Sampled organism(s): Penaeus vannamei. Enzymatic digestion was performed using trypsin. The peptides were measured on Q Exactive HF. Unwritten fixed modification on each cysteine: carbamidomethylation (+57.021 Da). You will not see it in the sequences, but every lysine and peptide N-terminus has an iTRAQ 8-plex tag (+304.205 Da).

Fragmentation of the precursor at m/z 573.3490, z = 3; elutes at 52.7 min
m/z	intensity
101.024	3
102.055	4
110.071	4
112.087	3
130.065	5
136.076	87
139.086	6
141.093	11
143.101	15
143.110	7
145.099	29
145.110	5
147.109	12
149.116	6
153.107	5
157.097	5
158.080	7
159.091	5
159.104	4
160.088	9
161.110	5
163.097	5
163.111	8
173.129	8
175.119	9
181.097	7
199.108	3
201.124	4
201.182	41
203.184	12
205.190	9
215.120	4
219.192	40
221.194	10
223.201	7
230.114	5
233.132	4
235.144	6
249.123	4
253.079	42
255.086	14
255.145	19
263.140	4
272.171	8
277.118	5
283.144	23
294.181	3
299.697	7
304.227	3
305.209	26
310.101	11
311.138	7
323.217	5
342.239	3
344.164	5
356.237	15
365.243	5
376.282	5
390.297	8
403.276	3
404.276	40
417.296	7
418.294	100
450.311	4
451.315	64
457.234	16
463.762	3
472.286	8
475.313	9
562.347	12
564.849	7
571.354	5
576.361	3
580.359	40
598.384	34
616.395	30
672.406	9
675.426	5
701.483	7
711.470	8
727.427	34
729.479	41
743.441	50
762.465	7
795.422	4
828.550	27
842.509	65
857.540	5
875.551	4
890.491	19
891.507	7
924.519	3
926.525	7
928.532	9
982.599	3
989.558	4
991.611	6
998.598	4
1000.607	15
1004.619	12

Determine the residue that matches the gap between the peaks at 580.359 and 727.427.
That is a gap of 147.068, so it matches phenylalanine (F) (residue mass 147.068).

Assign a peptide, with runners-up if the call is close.
LPTLVYFEK
Estimated probability: 0.99
Other possibilities: none close

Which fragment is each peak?
451.315 -> y1; 580.359 -> y2; 727.427 -> y3; 890.491 -> y4; 989.558 -> y5; 418.294 -> b1; 616.395 -> b3; 729.479 -> b4; 828.550 -> b5; 991.611 -> b6; 562.347 -> y2-H2O; 598.384 -> b3-H2O; 711.470 -> b4-H2O; 390.297 -> a1; 701.483 -> a4; 102.055 -> imm(E); 136.076 -> imm(Y); 305.209 -> whole tag

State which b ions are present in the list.
b1, b3, b4, b5 and b6.

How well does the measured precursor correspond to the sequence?
Theoretical m/z = 573.3498, thus error = -1.4 ppm.

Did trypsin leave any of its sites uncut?
None.

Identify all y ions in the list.
y1, y2, y3, y4 and y5.